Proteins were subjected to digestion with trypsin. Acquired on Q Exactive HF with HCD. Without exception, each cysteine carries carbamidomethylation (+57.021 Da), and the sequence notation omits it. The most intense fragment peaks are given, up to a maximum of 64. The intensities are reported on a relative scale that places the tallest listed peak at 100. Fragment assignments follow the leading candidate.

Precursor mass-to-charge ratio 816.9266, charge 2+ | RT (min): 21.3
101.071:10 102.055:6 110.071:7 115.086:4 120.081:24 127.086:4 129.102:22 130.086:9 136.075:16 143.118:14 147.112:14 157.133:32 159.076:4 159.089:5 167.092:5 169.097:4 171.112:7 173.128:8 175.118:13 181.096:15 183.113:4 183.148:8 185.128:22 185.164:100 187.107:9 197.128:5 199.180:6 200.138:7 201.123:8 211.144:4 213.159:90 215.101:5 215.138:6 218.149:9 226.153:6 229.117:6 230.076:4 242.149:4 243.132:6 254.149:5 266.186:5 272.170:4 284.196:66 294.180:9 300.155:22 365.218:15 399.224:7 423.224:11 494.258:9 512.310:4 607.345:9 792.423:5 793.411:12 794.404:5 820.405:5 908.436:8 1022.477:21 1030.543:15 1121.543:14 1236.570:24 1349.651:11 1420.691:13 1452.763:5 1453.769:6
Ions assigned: 185.164 (a2+); 213.159 (b2+); 284.196 (b3+); 157.133 (internal-IA-CO); 120.081 (immonium F); 1236.570 (y11+); 300.155 (internal-AID); 185.128 (internal-IA); 129.102 (y1-H2O+); 1022.477 (y9+); 365.218 (y3+); 1121.543 (y10+); 147.112 (y1+); 1420.691 (y13+); 793.411 (y7+); 1349.651 (y12+); 187.107 (internal-DV-CO); 494.258 (y4+); 607.345 (y5+); 218.149 (y2+); 130.086 (y1-NH3+); 908.436 (y8+); 201.123 (y2-NH3+); 399.224 (internal-AIDV); 200.138 (y2-H2O+); 229.117 (internal-ID); 243.132 (internal-Q[Deamidated]L); 215.138 (internal-Q[Deamidated]L-CO); 102.055 (immonium E); 215.101 (internal-DV); 266.186 (b3-H2O+); 512.310 (b5+); 230.076 (internal-ND)
Candidates, best first: {"VIAIDVNDGQ[Deamidated]LEFAK": 0.90, "VIAIDVN[Deamidated]DGQLEFAK": 0.05}
The site of the modification is ambiguous.
Modifications: deamidation on Q10
Formula: C73H117N17O25
Precursor mass error: -1.2 ppm
Residues the ladder does not order: V1-I2, G9-Q10